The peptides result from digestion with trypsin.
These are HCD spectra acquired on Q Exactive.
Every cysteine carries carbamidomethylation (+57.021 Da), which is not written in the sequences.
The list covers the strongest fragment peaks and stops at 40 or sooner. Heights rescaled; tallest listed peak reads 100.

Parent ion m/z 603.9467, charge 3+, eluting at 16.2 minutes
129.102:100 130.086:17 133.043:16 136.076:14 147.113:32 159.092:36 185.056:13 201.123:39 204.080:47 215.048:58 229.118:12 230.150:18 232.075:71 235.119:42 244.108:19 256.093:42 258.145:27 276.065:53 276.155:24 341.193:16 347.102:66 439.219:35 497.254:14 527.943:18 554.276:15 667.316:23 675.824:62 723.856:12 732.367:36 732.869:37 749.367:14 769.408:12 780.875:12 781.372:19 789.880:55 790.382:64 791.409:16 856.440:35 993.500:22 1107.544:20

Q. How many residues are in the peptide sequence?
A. It has 15 residues.

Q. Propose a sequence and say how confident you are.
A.
#1 ACDIGWNHSTTKYEK (0.99)

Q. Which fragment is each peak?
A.
- y1-H2O, 129.102
- y1-NH3, 130.086
- imm. C(cam), 133.043
- imm. Y, 136.076
- y1, 147.113
- imm. W, 159.092
- internal-DI-CO, 201.123
- a2, 204.080
- internal-DI, 229.118
- internal-TK, 230.150
- b2, 232.075
- internal-GW, 244.108
- y2-H2O, 258.145
- internal-CD, 276.065
- y2, 276.155
- b3, 347.102
- y3, 439.219
- y8 2+, 497.254
- y9 2+, 554.276
- y11-NH3 2+, 667.316
- y11 2+, 675.824
- y12-NH3 2+, 723.856
- y12 2+, 732.367
- y12 2+ iso1, 732.869
- y6, 769.408
- y13-H2O 2+, 780.875
- y13-NH3 2+, 781.372
- y13 2+, 789.880
- y13 2+ iso1, 790.382
- y7, 856.440
- y8, 993.500
- y9, 1107.544

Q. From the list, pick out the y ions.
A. y1, y2, y3, y6, y7, y8, y9, y11, y12 and y13.